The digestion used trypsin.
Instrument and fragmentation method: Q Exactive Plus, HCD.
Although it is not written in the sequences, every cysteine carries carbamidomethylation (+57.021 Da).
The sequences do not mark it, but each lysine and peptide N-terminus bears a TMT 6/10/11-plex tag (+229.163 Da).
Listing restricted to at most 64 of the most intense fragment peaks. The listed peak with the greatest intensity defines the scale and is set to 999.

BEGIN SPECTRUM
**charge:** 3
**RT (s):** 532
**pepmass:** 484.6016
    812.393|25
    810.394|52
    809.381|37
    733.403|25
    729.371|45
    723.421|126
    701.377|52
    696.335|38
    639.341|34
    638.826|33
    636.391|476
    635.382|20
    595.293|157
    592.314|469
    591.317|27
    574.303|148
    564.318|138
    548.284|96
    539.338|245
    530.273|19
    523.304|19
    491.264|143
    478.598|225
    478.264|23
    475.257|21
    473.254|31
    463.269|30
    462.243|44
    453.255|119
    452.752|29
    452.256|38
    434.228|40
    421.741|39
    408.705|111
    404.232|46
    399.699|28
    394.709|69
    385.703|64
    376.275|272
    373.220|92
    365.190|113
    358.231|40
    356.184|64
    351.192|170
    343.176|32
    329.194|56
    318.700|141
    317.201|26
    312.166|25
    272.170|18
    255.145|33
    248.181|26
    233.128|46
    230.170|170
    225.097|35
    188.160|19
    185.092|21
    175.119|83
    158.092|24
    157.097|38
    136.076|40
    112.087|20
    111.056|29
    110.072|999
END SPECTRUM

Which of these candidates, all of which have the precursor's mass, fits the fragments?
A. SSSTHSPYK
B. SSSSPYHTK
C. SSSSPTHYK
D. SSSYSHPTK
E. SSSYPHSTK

Answer A: SSSTHSPYK. Tally of matched b and y ions: 12 for A, 4 for B, 5 for C, 4 for D and 4 for E.

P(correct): 0.99
Fragment assignments:
110.072: imm H
636.391: y3
592.314: b4
376.275: y1
539.338: y2
478.598: precursor-H2O³⁺
230.170: tag ion
574.303: b4-H2O
491.264: b3
318.700: y3²⁺
564.318: a4
723.421: y4
365.190: b5²⁺
408.705: b6²⁺
356.184: b5-H2O²⁺
701.377: a5
404.232: b2
729.371: b5
136.076: imm Y
421.741: y5-H2O²⁺
157.097: int SP-CO
225.097: int HS
473.254: b3-H2O
463.269: a3
399.699: b6-H2O²⁺
317.201: b1
185.092: int SP